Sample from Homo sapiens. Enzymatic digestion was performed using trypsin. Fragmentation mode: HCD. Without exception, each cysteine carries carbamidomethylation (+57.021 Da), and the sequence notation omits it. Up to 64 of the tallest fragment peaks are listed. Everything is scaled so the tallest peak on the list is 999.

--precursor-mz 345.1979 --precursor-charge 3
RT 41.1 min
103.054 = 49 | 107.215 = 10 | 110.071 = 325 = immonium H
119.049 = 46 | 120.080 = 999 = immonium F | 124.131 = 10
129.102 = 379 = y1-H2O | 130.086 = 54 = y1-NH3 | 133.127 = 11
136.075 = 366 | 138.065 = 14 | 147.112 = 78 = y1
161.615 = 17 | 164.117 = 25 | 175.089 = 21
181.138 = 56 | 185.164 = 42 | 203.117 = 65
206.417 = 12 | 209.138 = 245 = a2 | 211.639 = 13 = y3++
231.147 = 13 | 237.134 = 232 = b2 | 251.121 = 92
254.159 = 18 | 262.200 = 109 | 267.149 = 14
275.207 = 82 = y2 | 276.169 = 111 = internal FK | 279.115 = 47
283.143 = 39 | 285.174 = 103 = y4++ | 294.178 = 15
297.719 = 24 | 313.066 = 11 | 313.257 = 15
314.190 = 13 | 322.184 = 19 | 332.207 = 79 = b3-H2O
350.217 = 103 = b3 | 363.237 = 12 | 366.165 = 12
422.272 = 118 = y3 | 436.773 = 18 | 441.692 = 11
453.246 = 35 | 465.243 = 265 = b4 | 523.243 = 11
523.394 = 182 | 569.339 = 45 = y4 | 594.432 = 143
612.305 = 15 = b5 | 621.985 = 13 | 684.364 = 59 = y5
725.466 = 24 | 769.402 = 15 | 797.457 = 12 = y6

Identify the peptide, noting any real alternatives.
HVIDFFKK, confident, 99%

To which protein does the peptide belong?
RNA-binding protein 12 (RBM12, Q9NTZ6), residues 445 to 452.

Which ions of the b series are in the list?
b2, b3, b4 and b5.